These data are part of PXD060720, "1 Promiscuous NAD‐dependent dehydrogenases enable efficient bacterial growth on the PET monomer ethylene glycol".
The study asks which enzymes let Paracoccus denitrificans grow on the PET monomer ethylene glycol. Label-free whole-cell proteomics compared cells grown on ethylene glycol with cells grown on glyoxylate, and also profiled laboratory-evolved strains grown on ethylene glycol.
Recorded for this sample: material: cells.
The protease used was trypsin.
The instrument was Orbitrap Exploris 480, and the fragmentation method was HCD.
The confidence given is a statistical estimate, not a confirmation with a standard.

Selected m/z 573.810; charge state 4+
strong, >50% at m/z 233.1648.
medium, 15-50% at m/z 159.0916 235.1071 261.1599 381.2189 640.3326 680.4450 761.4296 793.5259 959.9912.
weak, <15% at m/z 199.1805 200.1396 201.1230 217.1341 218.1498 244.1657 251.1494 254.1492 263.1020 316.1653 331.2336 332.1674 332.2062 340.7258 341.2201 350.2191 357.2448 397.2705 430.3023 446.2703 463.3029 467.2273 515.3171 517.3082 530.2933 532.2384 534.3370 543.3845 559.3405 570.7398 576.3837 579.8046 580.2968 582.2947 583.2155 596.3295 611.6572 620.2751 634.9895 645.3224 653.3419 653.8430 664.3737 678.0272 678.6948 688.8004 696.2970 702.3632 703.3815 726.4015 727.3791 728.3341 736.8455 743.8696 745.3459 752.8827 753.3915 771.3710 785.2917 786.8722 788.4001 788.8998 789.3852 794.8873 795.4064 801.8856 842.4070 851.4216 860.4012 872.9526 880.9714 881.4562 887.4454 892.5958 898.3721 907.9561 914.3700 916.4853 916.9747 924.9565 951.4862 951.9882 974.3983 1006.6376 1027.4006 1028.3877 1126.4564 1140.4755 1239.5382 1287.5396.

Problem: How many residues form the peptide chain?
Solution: 21 residues in total.

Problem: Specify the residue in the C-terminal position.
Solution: It is lysine (K).

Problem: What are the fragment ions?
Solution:
ion	m/z
y2-18	200.1396
y2-17	201.1230
y2	218.1498
a2	233.1648
internal IH	251.1494
b2	261.1599
y3	331.2336
y6(2+)	340.7258
internal VIH	350.2191
y7(2+)	397.2705
y4	430.3023
y12(3+)	446.2703
internal VIHL	463.3029
y14(3+)	530.2933
y5	543.3845
y10-17(2+)	559.3405
y18(3+)	640.3326
y19(3+)	678.0272
y6	680.4450
y13(2+)	726.4015
y7	793.5259
y8	892.5958
y17-17(2+)	907.9561
y17(2+)	916.4853
y18-17(2+)	951.4862
y18-17(2+) M+1	951.9882
y18(2+)	959.9912
y9	1006.6376

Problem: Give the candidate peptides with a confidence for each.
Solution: IFISAGDHDMAQNVIHLVLAK
Confidence: secure, 99%
Probable co-eluting peptide: DPTFALGSAVPFALSAR, charge 3, m/z 573.97; its peaks: y5 517.3082, b5 532.2384, b6 645.3224, y6 664.3737, y7 761.4296